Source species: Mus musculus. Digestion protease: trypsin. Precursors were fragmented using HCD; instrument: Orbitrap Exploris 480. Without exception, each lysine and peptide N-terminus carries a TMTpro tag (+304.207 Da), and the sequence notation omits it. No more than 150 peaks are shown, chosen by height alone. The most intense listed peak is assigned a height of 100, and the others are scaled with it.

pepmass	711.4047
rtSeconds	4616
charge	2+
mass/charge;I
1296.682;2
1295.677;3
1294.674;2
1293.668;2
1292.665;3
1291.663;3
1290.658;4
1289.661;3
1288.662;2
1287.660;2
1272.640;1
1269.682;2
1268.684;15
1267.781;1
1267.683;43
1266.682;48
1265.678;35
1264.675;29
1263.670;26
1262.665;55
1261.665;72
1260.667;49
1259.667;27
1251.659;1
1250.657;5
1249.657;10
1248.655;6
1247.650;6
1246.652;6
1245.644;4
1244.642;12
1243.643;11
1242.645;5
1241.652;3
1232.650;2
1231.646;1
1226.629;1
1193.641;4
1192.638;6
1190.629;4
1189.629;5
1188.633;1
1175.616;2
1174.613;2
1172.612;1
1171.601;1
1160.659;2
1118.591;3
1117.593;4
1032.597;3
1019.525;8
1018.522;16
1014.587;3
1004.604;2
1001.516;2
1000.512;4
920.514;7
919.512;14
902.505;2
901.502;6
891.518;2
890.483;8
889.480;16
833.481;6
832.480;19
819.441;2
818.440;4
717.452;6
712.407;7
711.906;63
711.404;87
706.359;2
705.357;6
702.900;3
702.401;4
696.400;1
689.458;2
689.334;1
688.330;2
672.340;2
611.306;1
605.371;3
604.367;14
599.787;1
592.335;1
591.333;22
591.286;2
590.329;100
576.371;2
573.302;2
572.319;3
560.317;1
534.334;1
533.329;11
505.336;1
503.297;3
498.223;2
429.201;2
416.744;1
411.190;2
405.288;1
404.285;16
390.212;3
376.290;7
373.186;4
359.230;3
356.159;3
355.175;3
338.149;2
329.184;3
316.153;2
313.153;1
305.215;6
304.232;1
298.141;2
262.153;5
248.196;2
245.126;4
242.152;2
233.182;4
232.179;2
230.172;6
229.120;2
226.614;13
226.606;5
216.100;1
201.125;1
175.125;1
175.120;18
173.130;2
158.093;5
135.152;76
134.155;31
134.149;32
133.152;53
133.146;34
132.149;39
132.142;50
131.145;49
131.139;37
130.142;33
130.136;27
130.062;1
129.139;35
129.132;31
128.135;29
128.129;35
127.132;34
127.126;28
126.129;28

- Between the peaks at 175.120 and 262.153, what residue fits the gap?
  A difference of 87.033 is observed; it matches serine (S), residue mass 87.032.

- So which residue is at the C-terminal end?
  Arginine (R).

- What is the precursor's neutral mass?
  1420.795 Da, from (m/z − 1.00728) × 2.

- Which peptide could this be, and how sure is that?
  VEALDSLQSR (prob. 99%)

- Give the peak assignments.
  175.120	y1
262.153	y2
390.212	y3
503.297	y4
590.329	y5
705.357	y6
818.440	y7
889.480	y8
1018.522	y9
404.285	b1
533.329	b2
604.367	b3
717.452	b4
832.480	b5
919.512	b6
1032.597	b7
1160.659	b8
158.093	y1-NH3
245.126	y2-NH3
373.186	y3-NH3
572.319	y5-H2O
573.302	y5-NH3
688.330	y6-NH3
1000.512	y9-H2O
901.502	b6-H2O
1014.587	b7-H2O
376.290	a1
505.336	a2
576.371	a3
689.458	a4
891.518	a6
1004.604	a7
702.401	precursor-H2O++
711.404	precursor++
173.130	internal SL-CO
201.125	internal SL
216.100	internal QS
229.120	internal LD
242.152	internal LQ
298.141	internal LDS-H2O
316.153	internal LDS
329.184	internal SLQ
429.201	internal EALD
305.215	whole tag
126.129	reporter ion
127.126	reporter ion
127.132	reporter ion
128.129	reporter ion
128.135	reporter ion
129.132	reporter ion
129.139	reporter ion
130.136	reporter ion
130.142	reporter ion
131.139	reporter ion
131.145	reporter ion
132.142	reporter ion
132.149	reporter ion
133.146	reporter ion
133.152	reporter ion
134.149	reporter ion
134.155	reporter ion
135.152	reporter ion
405.288	b1 isotope
534.334	b2 isotope
591.333	y5 isotope
592.335	y5 2nd isotope
605.371	b3 isotope
689.334	y6-NH3 isotope
702.900	precursor-H2O++ isotope
706.359	y6 isotope
711.906	precursor++ isotope
712.407	precursor++ 2nd isotope
819.441	y7 isotope
833.481	b5 isotope
890.483	y8 isotope
902.505	b6-H2O isotope
920.514	b6 isotope
1001.516	y9-H2O isotope
1019.525	y9 isotope

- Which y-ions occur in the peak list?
  y1, y2, y3, y4, y5, y6, y7, y8 and y9.